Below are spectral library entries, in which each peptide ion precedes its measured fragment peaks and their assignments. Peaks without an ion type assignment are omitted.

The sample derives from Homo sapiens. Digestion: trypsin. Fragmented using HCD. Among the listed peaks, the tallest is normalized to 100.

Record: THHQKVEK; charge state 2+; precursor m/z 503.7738
{860.437, 10} "b7"
{768.435, 88} "y6"
{750.432, 5} "y6-18"
{713.381, 16} "b6-18"
{631.375, 16} "y5"
{614.348, 9} "y5-17"
{494.769, 9} "precursor-18^2+"
{453.250, 25} "y7^2+"
{384.721, 12} "y6^2+"
{376.172, 16} "b3"
{375.224, 10} "y3"
{276.156, 12} "y2"
{266.124, 12} "int. HQ"
{258.145, 23} "y2-18"
{239.114, 100} "b2"
{211.119, 9} "a2"
{147.112, 25} "y1"
{130.086, 13} "y1-17"
{129.103, 44} "y1-18"
{110.072, 27} "imm(H)"
Est. probability: 90%

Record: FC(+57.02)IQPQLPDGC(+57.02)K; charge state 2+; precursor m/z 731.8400
{1155.576, 29} "y10"
{1042.492, 6} "y9"
{1025.475, 28} "y9-17"
{1024.493, 7} "y9-18"
{914.442, 100} "y8"
{689.334, 8} "y6"
{576.244, 42} "y5"
{421.190, 16} "b3"
{364.162, 8} "y3"
{308.106, 59} "b2"
{226.119, 4} "int. QP"
Est. probability: 99%

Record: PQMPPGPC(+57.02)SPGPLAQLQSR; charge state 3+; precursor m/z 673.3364
{1067.588, 52} "y10 iso1"
{1066.593, 44} "y10"
{969.534, 46} "y9"
{913.523, 43} "y8 iso1"
{912.518, 43} "y8"
{831.418, 53} "y16^2+"
{815.462, 40} "y7"
{702.387, 100} "y6"
{608.288, 60} "b6"
{533.803, 68} "y10^2+"
{456.766, 48} "y8^2+"
{357.161, 48} "b3"
{226.119, 76} "b2"
{175.119, 41} "y1"
{101.071, 67} "imm(Q)"
Est. probability: 99%